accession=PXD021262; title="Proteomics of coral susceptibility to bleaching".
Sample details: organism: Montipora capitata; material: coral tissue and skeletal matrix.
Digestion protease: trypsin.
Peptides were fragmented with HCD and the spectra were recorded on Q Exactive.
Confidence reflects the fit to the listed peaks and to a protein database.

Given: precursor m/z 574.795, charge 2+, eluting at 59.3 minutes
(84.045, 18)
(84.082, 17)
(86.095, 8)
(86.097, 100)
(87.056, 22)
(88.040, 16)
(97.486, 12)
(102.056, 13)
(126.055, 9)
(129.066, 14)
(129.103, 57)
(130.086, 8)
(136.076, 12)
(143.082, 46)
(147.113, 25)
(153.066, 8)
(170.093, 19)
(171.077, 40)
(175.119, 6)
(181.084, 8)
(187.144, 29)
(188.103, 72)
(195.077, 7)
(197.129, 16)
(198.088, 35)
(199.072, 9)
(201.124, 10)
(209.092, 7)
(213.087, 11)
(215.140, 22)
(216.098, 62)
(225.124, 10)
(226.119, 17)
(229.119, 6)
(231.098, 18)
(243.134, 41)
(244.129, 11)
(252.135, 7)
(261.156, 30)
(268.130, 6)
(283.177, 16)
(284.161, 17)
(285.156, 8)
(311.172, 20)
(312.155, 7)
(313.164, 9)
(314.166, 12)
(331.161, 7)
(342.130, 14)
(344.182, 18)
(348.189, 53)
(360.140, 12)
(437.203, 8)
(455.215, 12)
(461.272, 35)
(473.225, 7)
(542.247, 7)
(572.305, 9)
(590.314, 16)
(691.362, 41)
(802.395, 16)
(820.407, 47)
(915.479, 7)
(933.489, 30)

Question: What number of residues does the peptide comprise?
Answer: Residues: 10.

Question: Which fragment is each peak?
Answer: Imm-E-18 = 84.045, Imm-K-17 = 84.082, Imm-L/I = 86.097, a(1) = 87.056, Imm-E = 102.056, y(1)-18 = 129.103, y(1)-17 = 130.086, y(1) = 147.113, int. TL-28 = 187.144, a(2) = 188.103, int. TL-18 = 197.129, b(2)-18 = 198.088, b(2)-17 = 199.072, int. LS = 201.124, int. ET-18 = 213.087, int. TL = 215.140, b(2) = 216.098, int. LE-18 = 225.124, int. ET = 231.098, int. LE = 243.134, y(2)-17 = 244.129, y(2) = 261.156, b(3)-18 = 311.172, b(3)-17 = 312.155, y(3)-17 = 331.161, int. ETE-18 = 342.130, int. TLE = 344.182, y(3) = 348.189, int. ETE = 360.140, y(4) = 461.272, int. LETE = 473.225, b(5)-17 = 542.247, y(5)-18 = 572.305, y(5) = 590.314, y(6) = 691.362, y(7)-18 = 802.395, y(7) = 820.407, y(8)-18 = 915.479, y(8) = 933.489

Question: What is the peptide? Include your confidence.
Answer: NTLETELSNK
Reliability: 99%

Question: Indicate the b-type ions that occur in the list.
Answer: b2.

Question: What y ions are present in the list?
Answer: y1, y2, y3, y4, y5, y6, y7 and y8.